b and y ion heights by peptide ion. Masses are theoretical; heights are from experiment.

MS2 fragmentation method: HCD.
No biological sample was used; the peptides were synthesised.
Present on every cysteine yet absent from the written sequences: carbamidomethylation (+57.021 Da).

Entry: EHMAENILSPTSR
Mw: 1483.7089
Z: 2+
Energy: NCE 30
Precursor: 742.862
1218.615, 1000 = y11
267.109, 961 = b2
1087.574, 869 = y10
398.149, 567 = b3
660.367, 524 = y6
1016.537, 489 = y9
887.495, 437 = y8
547.283, 414 = y5
460.251, 351 = y4
678.340, 201 = y12^2
773.452, 183 = y7
469.186, 131 = b4
825.356, 103 = b7
712.272, 59 = b6
938.440, 45 = b8
1025.472, 44 = b9
598.229, 41 = b5
175.119, 35 = y1
262.151, 31 = y2

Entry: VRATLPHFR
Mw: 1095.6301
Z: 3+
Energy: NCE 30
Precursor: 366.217
556.299, 1000 = y4
541.346, 971 = b5
278.653, 960 = y4^2
428.262, 938 = b4
459.246, 902 = y3
322.187, 599 = y2
175.119, 243 = y1
230.127, 235 = y3^2
214.634, 60 = b4^2
327.214, 42 = b3
256.177, 41 = b2
388.232, 34 = b7^2
319.703, 25 = b6^2
669.383, 25 = y5
638.398, 25 = b6
335.195, 21 = y5^2
271.176, 17 = b5^2
421.238, 16 = y7^2
499.288, 15 = y8^2

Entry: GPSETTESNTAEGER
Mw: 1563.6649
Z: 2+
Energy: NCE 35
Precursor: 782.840
1194.523, 1000 = y11
1093.476, 842 = y10
992.428, 640 = y9
155.081, 577 = b2
863.385, 557 = y8
1410.598, 465 = y13
361.183, 407 = y3
242.114, 354 = b3
1323.566, 331 = y12
175.119, 257 = y1

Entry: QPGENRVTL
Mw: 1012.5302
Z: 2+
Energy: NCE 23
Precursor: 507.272
233.150, 1000 = y2
132.102, 529 = y1
788.426, 434 = y7
602.362, 420 = y5
488.319, 187 = y4
394.717, 152 = y7^2
441.725, 138 = b8^2
443.243, 120 = y8^2
332.218, 51 = y3
781.395, 44 = b7
885.479, 44 = y8

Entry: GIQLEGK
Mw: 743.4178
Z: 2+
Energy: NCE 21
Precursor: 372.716
574.320, 1000 = y5
147.113, 523 = y1
171.113, 427 = b2
446.261, 305 = y4
299.171, 273 = b3

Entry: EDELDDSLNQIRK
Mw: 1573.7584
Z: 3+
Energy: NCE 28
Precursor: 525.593
544.788, 1000 = y9^2
601.330, 484 = y10^2
487.275, 285 = y8^2
665.852, 168 = y11^2
429.761, 157 = y7^2
658.399, 86 = y5
723.365, 72 = y12^2
245.077, 49 = b2
303.214, 31 = y2
386.245, 30 = y6^2
544.357, 29 = y4
858.516, 24 = y7
416.298, 22 = y3
329.703, 21 = y5^2
771.484, 21 = y6
374.119, 14 = b3
147.113, 13 = y1
973.543, 12 = y8
1088.569, 11 = y9
272.682, 2 = y4^2

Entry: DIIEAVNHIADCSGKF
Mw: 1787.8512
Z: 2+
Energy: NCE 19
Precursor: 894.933
598.265, 1000 = y5
780.877, 828 = y14^2
1191.600, 779 = b11
784.329, 728 = y7
542.282, 682 = b5
1148.515, 680 = y10
1005.536, 552 = b9
1076.573, 522 = b10
812.393, 489 = b15^2
892.452, 465 = b8
229.118, 462 = b2
471.245, 453 = b4
713.292, 419 = y6
897.413, 392 = y8
641.350, 386 = b6
724.335, 381 = y13^2
342.202, 358 = b3
659.814, 357 = y12^2
351.203, 328 = y3
1247.584, 327 = y11
1034.472, 327 = y9
837.419, 324 = y15^2
1495.685, 318 = b14
1351.631, 306 = b12
1318.621, 302 = y12
1438.663, 301 = b13
438.235, 262 = y4
294.181, 229 = y2
1447.663, 219 = y13
755.393, 125 = b7
624.296, 81 = y11^2
1560.748, 57 = y14